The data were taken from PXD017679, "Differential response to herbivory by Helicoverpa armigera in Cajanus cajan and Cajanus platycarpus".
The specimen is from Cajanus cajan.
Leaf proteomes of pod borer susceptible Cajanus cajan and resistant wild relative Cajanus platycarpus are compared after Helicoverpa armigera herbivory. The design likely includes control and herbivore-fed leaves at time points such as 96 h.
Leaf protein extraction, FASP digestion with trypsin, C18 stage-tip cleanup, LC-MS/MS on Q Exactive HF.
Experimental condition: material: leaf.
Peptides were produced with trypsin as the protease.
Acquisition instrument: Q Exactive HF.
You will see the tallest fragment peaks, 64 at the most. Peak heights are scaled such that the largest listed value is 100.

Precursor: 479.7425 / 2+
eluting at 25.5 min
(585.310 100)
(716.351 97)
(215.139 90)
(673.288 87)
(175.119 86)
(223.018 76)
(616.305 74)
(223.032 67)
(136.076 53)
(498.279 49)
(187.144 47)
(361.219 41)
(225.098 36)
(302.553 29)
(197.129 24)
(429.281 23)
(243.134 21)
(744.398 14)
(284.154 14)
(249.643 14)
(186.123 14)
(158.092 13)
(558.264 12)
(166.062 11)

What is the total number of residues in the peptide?
Residues: 8.

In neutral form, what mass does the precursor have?
957.470 Da, found by subtracting 1.00728 from the m/z and multiplying the difference by 2.

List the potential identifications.
ELMSHSVR, 99%

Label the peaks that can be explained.
y_1 = 175.119 | y_3 = 361.219 | y_4 = 498.279 | y_4^2 = 249.643 | y_5 = 585.310 | y_6 = 716.351 | b_2 = 243.134 | y_1-NH3 = 158.092 | y_5-H2O^2 = 284.154 | a_2 = 215.139 | internal SH = 225.098

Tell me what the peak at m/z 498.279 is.
m/z 498.279 is identified as y_4, representing the last 4 residues (HSVR), charge 1+.

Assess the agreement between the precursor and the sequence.
Using the theoretical m/z of 479.7424, one obtains an error of +0.3 ppm.

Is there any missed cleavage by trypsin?
No missed cleavages.